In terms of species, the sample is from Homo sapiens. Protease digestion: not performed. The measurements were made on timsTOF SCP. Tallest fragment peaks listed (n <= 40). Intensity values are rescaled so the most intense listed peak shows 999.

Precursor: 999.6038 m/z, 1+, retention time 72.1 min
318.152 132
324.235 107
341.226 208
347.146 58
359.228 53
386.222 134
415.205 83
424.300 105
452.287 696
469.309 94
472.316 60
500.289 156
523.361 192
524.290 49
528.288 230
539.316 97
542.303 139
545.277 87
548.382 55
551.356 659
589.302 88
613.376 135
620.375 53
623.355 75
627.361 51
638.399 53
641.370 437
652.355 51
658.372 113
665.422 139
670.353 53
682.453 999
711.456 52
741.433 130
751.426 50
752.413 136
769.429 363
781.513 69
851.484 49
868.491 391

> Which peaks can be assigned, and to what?
y3+ 359.23 | y4+ 472.32 | y6+ 682.45 | y7+ 781.51 | b3+ 318.15 | b4+ 415.21 | b5+ 528.29 | b6+ 641.37 | b7+ 769.43 | b8+ 868.49 | y6-NH3+ 665.42 | b6-H2O+ 623.36 | b7-H2O+ 751.43 | b7-NH3+ 752.41 | b8-NH3+ 851.48 | a5+ 500.29 | a6+ 613.38 | a7+ 741.43 | int(PLL) 324.24 | int(PLLQ) 452.29 | int(PLLQV) 551.36

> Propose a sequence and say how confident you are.
SMVPLLQVI
Conf.: 99%

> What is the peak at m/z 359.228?
The ion y3+ gives the peak at m/z 359.228; it corresponds to the last 3 residues (QVI), charge 1+.

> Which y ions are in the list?
y3, y4, y6 and y7.